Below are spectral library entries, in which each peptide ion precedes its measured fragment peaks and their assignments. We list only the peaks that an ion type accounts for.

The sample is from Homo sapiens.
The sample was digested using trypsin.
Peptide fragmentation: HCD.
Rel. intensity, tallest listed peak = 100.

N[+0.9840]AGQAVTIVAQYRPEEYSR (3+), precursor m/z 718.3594
mz 136.076 intens 4 (Imm-Y)
mz 159.076 intens 17 (a(2))
mz 175.119 intens 6 (y(1))
mz 186.087 intens 13 (GQ internal)
mz 187.071 intens 17 (b(2))
mz 187.145 intens 3 (TI-CO internal)
mz 201.123 intens 6 (VT internal)
mz 215.139 intens 3 (TI internal)
mz 244.093 intens 7 (b(3))
mz 257.124 intens 11 (AGQ internal)
mz 355.122 intens 4 (b(4)-NH3)
mz 372.150 intens 10 (b(4))
mz 426.159 intens 9 (b(5)-NH3)
mz 443.188 intens 9 (b(5))
mz 514.260 intens 3 (a(6))
mz 542.256 intens 3 (b(6))
mz 550.259 intens 3 (y(8)²⁺)
mz 554.256 intens 4 (y(4))
mz 649.808 intens 12 (y(10)²⁺)
mz 699.346 intens 23 (y(11)²⁺)
mz 755.885 intens 24 (y(12)²⁺)
mz 780.355 intens 8 (y(6))
mz 806.409 intens 100 (y(13)²⁺)
mz 855.944 intens 75 (y(14)²⁺)
mz 891.462 intens 90 (y(15)²⁺)
mz 955.497 intens 7 (y(16)²⁺)
mz 975.487 intens 7 (y(17)-NH3²⁺)
mz 975.991 intens 9 (y(17)-NH3²⁺ 13C)
mz 984.001 intens 19 (y(17)²⁺)
mz 984.509 intens 25 (y(17)²⁺ 13C)
mz 1281.589 intens 3 (y(10)-NH3)
Confidence in the match: near certain

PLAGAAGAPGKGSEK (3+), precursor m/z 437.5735
mz 101.071 intens 4 (AG-CO internal)
mz 129.066 intens 10 (AG internal)
mz 129.103 intens 17 (y(1)-H2O)
mz 130.086 intens 10 (y(1)-NH3)
mz 147.113 intens 13 (y(1))
mz 155.081 intens 13 (PG internal)
mz 157.134 intens 3 (LA-CO internal)
mz 183.149 intens 78 (a(2))
mz 185.129 intens 4 (LA internal)
mz 186.124 intens 2 (GK internal)
mz 200.104 intens 19 (AGA internal)
mz 211.144 intens 33 (b(2))
mz 226.119 intens 8 (GAP internal)
mz 242.150 intens 5 (LAG internal)
mz 243.145 intens 7 (GKG internal)
mz 257.124 intens 7 (GAAG internal)
mz 271.141 intens 6 (AGAA internal)
mz 282.181 intens 10 (b(3))
mz 283.141 intens 7 (GAPG internal)
mz 283.177 intens 11 (PGK internal)
mz 297.156 intens 5 (AGAP internal)
mz 339.203 intens 8 (b(4))
mz 342.688 intens 6 (y(7)-H2O²⁺)
mz 351.693 intens 54 (y(7)²⁺)
mz 382.247 intens 6 (a(5))
mz 410.242 intens 15 (b(5))
mz 415.722 intens 5 (y(9)²⁺)
mz 420.207 intens 11 (y(4))
mz 451.242 intens 12 (y(10)²⁺)
mz 481.276 intens 6 (b(6))
mz 486.759 intens 5 (y(11)²⁺)
mz 510.303 intens 8 (a(7))
mz 515.270 intens 17 (y(12)²⁺)
mz 520.286 intens 8 (b(7)-H2O)
mz 538.300 intens 18 (b(7))
mz 541.781 intens 4 (y(13)-H2O²⁺)
mz 548.302 intens 7 (y(5))
mz 550.789 intens 31 (y(13)²⁺)
mz 556.272 intens 11 (PGKGSE internal)
mz 581.339 intens 2 (a(8))
mz 605.325 intens 19 (y(6))
mz 607.327 intens 9 (y(14)²⁺)
mz 609.337 intens 5 (b(8))
mz 684.370 intens 8 (y(7)-H2O)
mz 702.379 intens 100 (y(7))
mz 773.415 intens 10 (y(8))
mz 830.439 intens 32 (y(9))
mz 901.473 intens 15 (y(10))
mz 1029.527 intens 4 (y(12))
Confidence in the match: near certain